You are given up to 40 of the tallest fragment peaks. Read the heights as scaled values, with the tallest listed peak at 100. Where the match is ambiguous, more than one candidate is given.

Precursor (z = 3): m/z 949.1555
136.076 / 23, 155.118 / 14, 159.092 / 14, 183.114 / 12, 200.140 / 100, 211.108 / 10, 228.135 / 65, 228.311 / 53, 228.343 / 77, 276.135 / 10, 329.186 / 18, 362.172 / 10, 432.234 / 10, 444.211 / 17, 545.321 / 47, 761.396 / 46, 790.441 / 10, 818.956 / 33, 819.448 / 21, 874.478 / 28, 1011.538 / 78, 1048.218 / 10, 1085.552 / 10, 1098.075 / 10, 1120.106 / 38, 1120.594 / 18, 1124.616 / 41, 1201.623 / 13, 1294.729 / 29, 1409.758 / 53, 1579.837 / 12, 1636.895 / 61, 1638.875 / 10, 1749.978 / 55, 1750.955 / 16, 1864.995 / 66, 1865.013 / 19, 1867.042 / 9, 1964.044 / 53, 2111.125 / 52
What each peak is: y3 +AWR (432.234) | y4 +L (545.321) | y6 +TD (761.396) | y7 +I (874.478) | y8 +H (1011.538) | y9 +L (1124.616) | y11 +GL (1294.729) | y12 +D (1409.758) | y14 +GI (1579.837) | y14++ (790.441) | y15 +G (1636.895) | y15++ (818.956) | y16 +L (1749.978) | y17 +D (1864.995) | y18 +V (1964.044) | y19 +F (2111.125) | y21++ +GA (1120.106) | y22++ +Y (1201.623) | b2 +NL (228.135) | b3 +T (329.186) | b4 +D (444.211) | b2-NH3 (211.108) | a2 (200.140) | GAF internal (276.135) | FVD internal (362.172) | immonium Y (136.076) | immonium W (159.092)
Putative IDs:
1. NLTDYGAFVDLGGIDGLLHITDLAWR | 99%
PTMs: none
Calculated monoisotopic mass: 2844.4446 Da
Mass error: +0.0 ppm
Share of listed intensity explained: 78%
Bonds covered: 18 of 25
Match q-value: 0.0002
Source protein: 30S ribosomal protein S1 (rpsA, A0AAX2J4W9)
Organism: Kingella kingae
Measured neutral mass: 2844.445 Da

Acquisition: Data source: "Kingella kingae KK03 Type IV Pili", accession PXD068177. The sample was obtained from Kingella kingae PYKK081. Recorded for this sample: strain: KK03; genotype: wild type; material: purified type IV pili; medium: chocolate agar. Protein digestion was performed with trypsin. The mass spectrometer used for acquisition was Orbitrap Exploris 480.